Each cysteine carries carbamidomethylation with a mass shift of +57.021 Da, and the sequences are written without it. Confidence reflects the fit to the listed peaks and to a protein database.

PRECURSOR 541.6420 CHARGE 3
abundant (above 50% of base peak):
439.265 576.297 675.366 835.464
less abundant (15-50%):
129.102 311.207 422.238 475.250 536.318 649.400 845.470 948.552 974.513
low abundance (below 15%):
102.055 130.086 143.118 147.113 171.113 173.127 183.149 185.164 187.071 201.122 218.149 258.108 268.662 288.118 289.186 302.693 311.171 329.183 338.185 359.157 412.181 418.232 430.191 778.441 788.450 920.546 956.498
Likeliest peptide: KPVNPIEGIVTGEAAK
Reliability: 0.99
Runners-up: none close
Molecular formula: C72H123N19O23
Monoisotopic mass: 1621.9039 Da
Matched intensity: 88%
Bonds covered: 12 of 15
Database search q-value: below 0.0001
Observed mass: 1621.904 Da
Stretches of unproven order: K1-N4
Fragment ions:
* 147.113 = y1 +K
* 218.149 = y2 +A
* 289.186 = y3 +A
* 418.232 = y4 +E
* 475.250 = y5 +G
* 576.297 = y6 +T
* 675.366 = y7 +V
* 338.185 = y7 2+
* 788.450 = y8 +I
* 845.470 = y9 +G
* 974.513 = y10 +E
* 439.265 = b4
* 536.318 = b5 +P
* 268.662 = b5 2+
* 649.400 = b6 +I
* 778.441 = b7 +E
* 835.464 = b8 +G
* 948.552 = b9 +I
* 129.102 = y1-H2O
* 130.086 = y1-NH3
* 201.122 = y2-NH3
* 329.183 = y7-H2O 2+
* 956.498 = y10-H2O
* 422.238 = b4-NH3
* 143.118 = internal-GI-CO
* 171.113 = internal-GI
* 187.071 = internal-EG
* 258.108 = internal-GEA
* 288.118 = internal-TGE
* 311.171 = internal-PVN
* 359.157 = internal-TGEA
* 102.055 = E immonium

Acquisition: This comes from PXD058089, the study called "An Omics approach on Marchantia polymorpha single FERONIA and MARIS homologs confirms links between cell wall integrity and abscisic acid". Biological source: Marchantia polymorpha. The digestion used trypsin. Acquired on Q Exactive Plus with HCD.